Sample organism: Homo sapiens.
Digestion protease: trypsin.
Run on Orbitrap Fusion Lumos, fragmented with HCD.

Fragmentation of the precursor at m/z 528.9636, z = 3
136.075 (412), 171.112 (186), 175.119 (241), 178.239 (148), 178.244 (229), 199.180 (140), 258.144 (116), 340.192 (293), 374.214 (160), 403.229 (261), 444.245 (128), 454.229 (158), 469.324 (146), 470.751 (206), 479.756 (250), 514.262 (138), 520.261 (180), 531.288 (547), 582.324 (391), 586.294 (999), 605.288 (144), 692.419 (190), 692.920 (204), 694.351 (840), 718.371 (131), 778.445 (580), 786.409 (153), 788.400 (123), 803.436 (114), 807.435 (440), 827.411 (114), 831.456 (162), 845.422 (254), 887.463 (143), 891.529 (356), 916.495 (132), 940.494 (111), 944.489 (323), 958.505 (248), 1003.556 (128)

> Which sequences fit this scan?
AGDPKLPVLYQVER
P(correct): 99%

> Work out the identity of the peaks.
  175.119 y1
  403.229 y3
  531.288 y4
  694.351 y5
  807.435 y6
  1003.556 y8
  582.324 b6
  340.192 b7^2
  778.445 b8
  891.529 b9
  514.262 y4-NH3
  136.075 imm(Y)

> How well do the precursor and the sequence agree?
The m/z should be 528.9630 in theory, so the error is +1.2 ppm.

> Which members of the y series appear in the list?
y1, y3, y4, y5, y6 and y8.

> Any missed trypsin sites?
missed=1; after K5.

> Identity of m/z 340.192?
m/z 340.192, ion b7^2, the first 7 residues (AGDPKLP), charge 2+.